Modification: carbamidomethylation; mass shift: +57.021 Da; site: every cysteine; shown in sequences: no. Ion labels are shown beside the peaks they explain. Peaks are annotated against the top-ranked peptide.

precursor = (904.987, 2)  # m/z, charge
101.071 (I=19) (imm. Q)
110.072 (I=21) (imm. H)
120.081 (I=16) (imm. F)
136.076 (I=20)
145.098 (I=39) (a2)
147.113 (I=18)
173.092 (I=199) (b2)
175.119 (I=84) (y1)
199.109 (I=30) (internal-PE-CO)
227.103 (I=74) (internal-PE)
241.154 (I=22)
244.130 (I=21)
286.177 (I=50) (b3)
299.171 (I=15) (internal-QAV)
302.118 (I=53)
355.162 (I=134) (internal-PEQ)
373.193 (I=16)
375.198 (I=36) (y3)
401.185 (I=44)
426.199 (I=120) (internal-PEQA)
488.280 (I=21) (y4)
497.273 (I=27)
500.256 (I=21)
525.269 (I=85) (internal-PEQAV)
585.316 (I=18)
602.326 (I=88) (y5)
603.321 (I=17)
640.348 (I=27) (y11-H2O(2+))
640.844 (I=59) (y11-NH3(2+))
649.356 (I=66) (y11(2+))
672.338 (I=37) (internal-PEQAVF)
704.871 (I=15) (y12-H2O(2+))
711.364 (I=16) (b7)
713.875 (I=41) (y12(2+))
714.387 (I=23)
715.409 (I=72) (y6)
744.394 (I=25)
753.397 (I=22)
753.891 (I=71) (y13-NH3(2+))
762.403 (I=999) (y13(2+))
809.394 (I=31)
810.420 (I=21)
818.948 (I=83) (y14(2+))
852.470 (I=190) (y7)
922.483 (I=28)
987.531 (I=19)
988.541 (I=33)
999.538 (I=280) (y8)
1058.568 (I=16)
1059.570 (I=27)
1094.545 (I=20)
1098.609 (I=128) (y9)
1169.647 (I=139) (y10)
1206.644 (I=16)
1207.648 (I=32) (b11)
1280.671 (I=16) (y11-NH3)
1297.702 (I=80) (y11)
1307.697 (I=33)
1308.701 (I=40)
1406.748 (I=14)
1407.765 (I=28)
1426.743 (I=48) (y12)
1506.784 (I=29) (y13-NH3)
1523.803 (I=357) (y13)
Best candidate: TAIPEQAVFHINLAER
Match probability: 0.99
Modifications: none | Molecular formula: C81H129N23O24 | Monoisotopic mass: 1807.9581 Da | Explained intensity: 85% | Bond coverage: 13 of 15 | Source protein: Leucine--tRNA ligase, cytoplasmic (LARS, A0A8V0Z3U7) | Observed mass: 1807.959 Da

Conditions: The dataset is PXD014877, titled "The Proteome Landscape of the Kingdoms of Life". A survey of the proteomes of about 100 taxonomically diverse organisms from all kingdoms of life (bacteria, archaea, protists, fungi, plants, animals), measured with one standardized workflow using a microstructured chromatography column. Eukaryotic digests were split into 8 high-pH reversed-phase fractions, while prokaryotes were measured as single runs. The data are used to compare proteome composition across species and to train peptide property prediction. The sample was digested using trypsin. MS/MS on Q Exactive, fragmentation by HCD.